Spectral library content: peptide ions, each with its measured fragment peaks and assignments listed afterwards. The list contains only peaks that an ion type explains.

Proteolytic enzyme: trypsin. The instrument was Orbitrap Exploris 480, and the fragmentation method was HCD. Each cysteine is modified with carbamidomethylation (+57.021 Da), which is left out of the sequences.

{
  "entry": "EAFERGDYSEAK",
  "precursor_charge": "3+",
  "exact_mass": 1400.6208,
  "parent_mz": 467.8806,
  "mz": [102.055,120.081,129.102,130.086,136.076,147.113,173.092,183.076,200.139,201.087,201.123,217.082,218.149,299.146,329.182,330.146,401.188,434.225,458.201,463.219,518.736,527.743,579.280,592.268,597.287,601.276,636.796,787.332,1055.447],
  "height": [29,100,67,23,36,52,15,17,11,5,5,4,40,4,4,4,12,18,5,29,20,61,59,6,13,59,13,20,7],
  "annotation": ["a1","imm F","y1-H2O","y1-NH3","imm Y","y1","a2","b2-H2O","y2-H2O","b2","y2-NH3","SE internal","y2","y5^2+","y3-H2O","b3-H2O","y10^3+","y4","ERGD internal","y8^2+","y9-H2O^2+","y9^2+","y5-H2O","y10-H2O^2+","y5","y10^2+","y11^2+","b7-H2O","b9"]
}
Posterior probability: 99%